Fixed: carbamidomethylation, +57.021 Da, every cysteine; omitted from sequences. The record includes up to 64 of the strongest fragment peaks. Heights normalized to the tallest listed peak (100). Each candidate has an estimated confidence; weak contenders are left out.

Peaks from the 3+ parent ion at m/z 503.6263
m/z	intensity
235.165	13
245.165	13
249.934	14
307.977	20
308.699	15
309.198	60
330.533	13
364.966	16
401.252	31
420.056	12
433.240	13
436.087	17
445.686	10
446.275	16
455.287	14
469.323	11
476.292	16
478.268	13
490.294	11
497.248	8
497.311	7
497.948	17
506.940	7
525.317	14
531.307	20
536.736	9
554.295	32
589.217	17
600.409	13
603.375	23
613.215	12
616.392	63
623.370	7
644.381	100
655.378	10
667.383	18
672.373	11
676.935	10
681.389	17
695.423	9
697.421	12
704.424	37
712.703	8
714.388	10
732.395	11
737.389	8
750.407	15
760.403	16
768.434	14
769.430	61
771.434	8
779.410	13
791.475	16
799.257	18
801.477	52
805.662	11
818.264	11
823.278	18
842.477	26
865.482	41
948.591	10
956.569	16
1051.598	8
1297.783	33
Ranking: {"FGIRGIPTLM(ox)LFK": 0.99}
Modified residues: oxidation on M10
Formula: C72H117N17O16S
Error: -0.9 ppm
Neutral mass: 1507.857 Da
Order not fixed by the main ion series: G2-G5, M10-K13
Explained peaks:
235.165	13	?
245.165	13	?
249.934	14	?
307.977	20	?
308.699	15	?
309.198	60	?
330.533	13	?
364.966	16	?
401.252	31	?
420.056	12	?
433.240	13	y7 2+
436.087	17	?
445.686	10	?
446.275	16	?
455.287	14	?
469.323	11	?
476.292	16	?
478.268	13	?
490.294	11	y4-CH4SO
497.248	8	?
497.311	7	?
497.948	17	p-NH3 3+
506.940	7	?
525.317	14	?
531.307	20	b5
536.736	9	?
554.295	32	y4
589.217	17	?
600.409	13	?
603.375	23	?
613.215	12	?
616.392	63	?
623.370	7	?
644.381	100	b6
655.378	10	?
667.383	18	y5
672.373	11	?
676.935	10	?
681.389	17	y12 2+
695.423	9	?
697.421	12	?
704.424	37	y6-CH4SO
712.703	8	?
714.388	10	?
732.395	11	?
737.389	8	?
750.407	15	y6-H2O
760.403	16	?
768.434	14	y6
769.430	61	?
771.434	8	?
779.410	13	?
791.475	16	?
799.257	18	?
801.477	52	y7-CH4SO
805.662	11	?
818.264	11	?
823.278	18	?
842.477	26	b8
865.482	41	y7
948.591	10	?
956.569	16	?
1051.598	8	?
1297.783	33	y12-CH4SO

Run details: The proteins were cleaved with trypsin. Acquisition instrument: timsTOF Pro.